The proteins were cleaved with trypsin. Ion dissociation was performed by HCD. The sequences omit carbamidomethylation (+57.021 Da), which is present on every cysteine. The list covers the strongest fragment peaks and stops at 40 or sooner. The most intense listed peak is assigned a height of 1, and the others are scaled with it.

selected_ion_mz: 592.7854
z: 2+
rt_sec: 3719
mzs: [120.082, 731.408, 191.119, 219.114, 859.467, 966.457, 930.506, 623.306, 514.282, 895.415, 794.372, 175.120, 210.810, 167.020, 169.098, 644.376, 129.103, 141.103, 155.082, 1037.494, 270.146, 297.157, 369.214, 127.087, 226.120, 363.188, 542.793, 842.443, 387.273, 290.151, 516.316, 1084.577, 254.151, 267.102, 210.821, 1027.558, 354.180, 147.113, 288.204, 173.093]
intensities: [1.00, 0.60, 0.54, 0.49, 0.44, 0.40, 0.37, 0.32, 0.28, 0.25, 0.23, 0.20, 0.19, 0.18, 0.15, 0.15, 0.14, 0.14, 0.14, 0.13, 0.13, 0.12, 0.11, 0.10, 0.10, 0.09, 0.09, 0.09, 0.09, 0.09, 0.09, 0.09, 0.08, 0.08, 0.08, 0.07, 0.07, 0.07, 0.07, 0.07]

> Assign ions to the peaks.
147.113 [y1+]; 363.188 [y3+]; 623.306 [y5+]; 794.372 [y7+]; 895.415 [y8+]; 966.457 [y9+]; 1037.494 [y10+]; 219.114 [b2+]; 290.151 [b3+]; 129.103 [y1-H2O+]; 191.119 [a2+]; 155.082 [internal-AT-H2O]; 173.093 [internal-AT]; 120.082 [immonium F]

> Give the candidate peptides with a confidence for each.
FAATGNPYSEK - 0.99

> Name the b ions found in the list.
b2 and b3.

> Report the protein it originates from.
Carboxylic ester hydrolase (alpha-Est7, Q9VIB5), residues 508 to 518.

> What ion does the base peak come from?
The peak at m/z 120.082 is the ion immonium F, which here means the immonium ion of phenylalanine.